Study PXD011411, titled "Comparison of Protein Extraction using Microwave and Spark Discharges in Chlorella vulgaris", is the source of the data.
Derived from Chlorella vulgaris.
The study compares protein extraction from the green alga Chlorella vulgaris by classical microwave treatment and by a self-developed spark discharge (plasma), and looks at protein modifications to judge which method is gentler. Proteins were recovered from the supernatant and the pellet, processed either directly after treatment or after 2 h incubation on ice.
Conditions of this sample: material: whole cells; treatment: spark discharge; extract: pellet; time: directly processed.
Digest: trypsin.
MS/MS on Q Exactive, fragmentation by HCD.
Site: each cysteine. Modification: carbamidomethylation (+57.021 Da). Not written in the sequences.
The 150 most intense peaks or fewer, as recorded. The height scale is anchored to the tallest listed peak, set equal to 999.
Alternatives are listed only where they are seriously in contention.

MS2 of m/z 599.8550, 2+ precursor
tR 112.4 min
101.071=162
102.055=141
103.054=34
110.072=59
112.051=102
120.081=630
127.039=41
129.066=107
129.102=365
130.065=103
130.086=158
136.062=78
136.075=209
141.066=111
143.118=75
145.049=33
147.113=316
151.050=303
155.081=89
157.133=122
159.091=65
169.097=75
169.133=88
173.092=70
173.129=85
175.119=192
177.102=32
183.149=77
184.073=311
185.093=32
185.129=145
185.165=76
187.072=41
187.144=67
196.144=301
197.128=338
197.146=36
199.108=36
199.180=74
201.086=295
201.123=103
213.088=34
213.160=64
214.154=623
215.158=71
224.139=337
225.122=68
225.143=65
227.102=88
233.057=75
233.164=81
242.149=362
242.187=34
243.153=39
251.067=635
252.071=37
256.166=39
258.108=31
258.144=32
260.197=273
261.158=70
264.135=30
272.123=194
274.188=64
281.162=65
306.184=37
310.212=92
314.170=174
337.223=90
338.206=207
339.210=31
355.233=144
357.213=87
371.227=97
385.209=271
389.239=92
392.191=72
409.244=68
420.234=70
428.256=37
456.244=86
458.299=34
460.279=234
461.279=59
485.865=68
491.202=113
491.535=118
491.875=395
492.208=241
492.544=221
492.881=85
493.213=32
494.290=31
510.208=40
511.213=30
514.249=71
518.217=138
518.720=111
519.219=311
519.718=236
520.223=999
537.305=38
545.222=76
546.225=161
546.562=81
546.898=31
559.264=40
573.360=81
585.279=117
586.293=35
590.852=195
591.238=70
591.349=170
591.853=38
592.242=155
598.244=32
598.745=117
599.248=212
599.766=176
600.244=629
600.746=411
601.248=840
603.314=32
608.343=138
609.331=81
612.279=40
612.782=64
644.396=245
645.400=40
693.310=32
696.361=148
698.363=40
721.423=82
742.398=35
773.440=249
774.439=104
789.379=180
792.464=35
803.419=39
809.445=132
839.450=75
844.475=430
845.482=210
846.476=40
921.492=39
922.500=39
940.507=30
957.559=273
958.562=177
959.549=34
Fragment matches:
147.113,y1 +K
260.197,y2 +L
389.239,y3 +E
460.279,y4 +A
573.360,y5 +I
644.396,y6 +A
773.440,y7 +E
844.475,y8 +A
957.559,y9 +I
242.149,b2 +QL
355.233,b3 +I
129.102,y1-H2O
130.086,y1-NH3
242.187,y2-H2O
371.227,y3-H2O
224.139,b2-H2O
225.122,b2-NH3
337.223,b3-H2O
338.206,b3-NH3
409.244,b4-NH3
537.305,b5-H2O
608.343,b6-H2O
721.423,b7-H2O
792.464,b8-H2O
101.071,a1
214.154,a2
590.852,precursor-H2O^2
256.166,AIA internal
272.123,AEA internal
314.170,IAE internal
385.209,IAEA internal
102.055,immonium E
215.158,a2 iso1
225.143,b2-H2O iso1
243.153,b2 iso1
339.210,b3-NH3 iso1
461.279,y4 iso1
591.349,precursor-H2O^2 iso1
591.853,precursor-H2O^2 iso2
645.400,y6 iso1
774.439,y7 iso1
845.482,y8 iso1
958.562,y9 iso1
Proposed peptide: QLIAEAIAELK (99%)
Elemental formula: C54H95N13O17 | Calculated mass: 1197.6969 Da | Precursor mass error: -1.2 ppm | Bond coverage: 9 of 10 | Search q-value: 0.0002 | Measured neutral mass: 1197.695 Da